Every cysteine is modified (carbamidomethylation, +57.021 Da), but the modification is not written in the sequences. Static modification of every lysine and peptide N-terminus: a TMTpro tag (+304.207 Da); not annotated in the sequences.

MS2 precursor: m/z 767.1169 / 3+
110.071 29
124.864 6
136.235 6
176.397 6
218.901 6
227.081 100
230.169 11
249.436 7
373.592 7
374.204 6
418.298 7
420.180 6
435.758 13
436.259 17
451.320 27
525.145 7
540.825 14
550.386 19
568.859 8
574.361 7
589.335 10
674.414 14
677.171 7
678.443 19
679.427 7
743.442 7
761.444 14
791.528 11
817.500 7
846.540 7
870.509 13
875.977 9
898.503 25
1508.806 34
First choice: LQQSHPLSANQIQVK
Probability correct: 99%
Other possibilities: none close
Mods: only the fixed ones
Theoretical neutral mass: 2298.3305 Da
Bond coverage: 8 of 14
Observed mass: 2298.329 Da
Order not fixed by the main ion series: P6-Q11
Fragment annotation: {"451.320": "y1", "550.386": "y2", "678.443": "y3", "791.528": "y4", "418.298": "b1", "674.414": "b3", "761.444": "b4", "898.503": "b5", "1508.806": "b11", "589.335": "b8-18(2+)", "870.509": "a5", "110.071": "imm(H)"}

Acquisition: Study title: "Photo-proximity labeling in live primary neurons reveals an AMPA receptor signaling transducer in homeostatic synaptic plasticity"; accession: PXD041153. Sampled organism(s): Rattus norvegicus. The sample: material: primary neurons. Protein cleavage by trypsin. What were the spectra measured on? Orbitrap Exploris 480. Fragments with a clear isotope pattern were recalculated as singly charged ions.